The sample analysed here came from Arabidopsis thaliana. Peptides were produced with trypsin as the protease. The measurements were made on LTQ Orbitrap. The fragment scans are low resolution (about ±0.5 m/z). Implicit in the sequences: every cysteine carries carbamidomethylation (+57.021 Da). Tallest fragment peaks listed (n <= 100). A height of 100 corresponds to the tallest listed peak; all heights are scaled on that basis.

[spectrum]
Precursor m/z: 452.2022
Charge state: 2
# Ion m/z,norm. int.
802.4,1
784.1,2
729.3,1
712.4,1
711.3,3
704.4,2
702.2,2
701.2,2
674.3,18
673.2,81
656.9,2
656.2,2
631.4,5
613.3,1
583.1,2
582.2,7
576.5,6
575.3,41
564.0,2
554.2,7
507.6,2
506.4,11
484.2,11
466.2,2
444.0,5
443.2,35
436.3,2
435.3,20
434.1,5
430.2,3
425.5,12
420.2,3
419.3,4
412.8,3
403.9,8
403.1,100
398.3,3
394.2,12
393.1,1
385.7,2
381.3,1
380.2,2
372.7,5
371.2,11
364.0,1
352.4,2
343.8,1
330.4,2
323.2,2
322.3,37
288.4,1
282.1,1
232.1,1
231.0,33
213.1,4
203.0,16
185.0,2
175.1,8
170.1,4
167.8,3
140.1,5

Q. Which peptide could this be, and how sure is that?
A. {"TES(ph)AIFR": "very high"}

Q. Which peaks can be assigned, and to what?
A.
y1+: 175.1
y2+: 322.3
y3+: 435.3
y4+: 506.4
y5+: 673.2
b2+: 231.0
b3+: 398.3
b5+: 582.2
y5-H3PO4+: 575.3
y6-H3PO4+: 704.4
b2-H2O+: 213.1
b3-H2O+: 380.2
b4-H3PO4+: 371.2
b5-H3PO4+: 484.2
b6-H3PO4+: 631.4
b6-H2O+: 711.3
a2+: 203.0
a5+: 554.2
parent-H3PO4++: 403.1
parent-H2O++: 443.2
y3+ isotope: 436.3
y4+ isotope: 507.6
y5-H3PO4+ isotope: 576.5
b5+ isotope: 583.1
y5+ isotope: 674.3
b6-H2O+ isotope: 712.4

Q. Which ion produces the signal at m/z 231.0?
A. Ion: b2+. m/z: 231.0. Corresponds to the first 2 residues (TE), charge 1+.

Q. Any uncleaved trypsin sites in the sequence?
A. Missed cleavages: none.

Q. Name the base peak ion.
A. That's parent-H3PO4++ at m/z 403.1, in other words the whole peptide after loss of phosphoric acid.

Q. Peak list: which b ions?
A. b2, b3 and b5.